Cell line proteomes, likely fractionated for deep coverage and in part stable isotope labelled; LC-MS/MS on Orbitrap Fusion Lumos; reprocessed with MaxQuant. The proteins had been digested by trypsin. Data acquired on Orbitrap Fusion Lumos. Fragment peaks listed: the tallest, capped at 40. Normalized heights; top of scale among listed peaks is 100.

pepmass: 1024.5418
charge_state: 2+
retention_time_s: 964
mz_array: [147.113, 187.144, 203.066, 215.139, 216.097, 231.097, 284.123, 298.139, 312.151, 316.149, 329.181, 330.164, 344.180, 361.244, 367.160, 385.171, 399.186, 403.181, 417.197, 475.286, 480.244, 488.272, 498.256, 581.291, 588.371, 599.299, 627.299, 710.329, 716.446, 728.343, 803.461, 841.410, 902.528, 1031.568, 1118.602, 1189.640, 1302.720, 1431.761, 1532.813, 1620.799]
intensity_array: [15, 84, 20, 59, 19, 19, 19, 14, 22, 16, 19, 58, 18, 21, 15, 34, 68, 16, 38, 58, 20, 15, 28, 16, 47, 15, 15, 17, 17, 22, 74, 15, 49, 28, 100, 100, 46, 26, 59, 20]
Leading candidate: TLDSVTELASEVSQLNTIK - firm, 99%
Mods: none | Chemical formula: C87H150N22O34 | Mass error: +0.3 ppm
Peak labels: y10 1118.602 | y11 1189.640 | a2 187.144 | y7 803.461 | b4-H2O 399.186 | y14 1532.813 | b2 215.139 | b3 330.164 | y4 475.286 | y8 902.528 | y5 588.371 | y12 1302.720 | b4 417.197 | b5-H2O 498.256 | y9 1031.568 | y13 1431.761 | b3-H2O 312.151 | b7-H2O 728.343 | y3 361.244 | internal DS 203.066 | internal TE 231.097 | internal SQ 216.097 | internal SQL 329.181 | internal TEL 344.180 | internal DSVT 403.181 | internal LDS 316.149 | b6-H2O 599.299 | y1 147.113 | internal LDS-H2O 298.139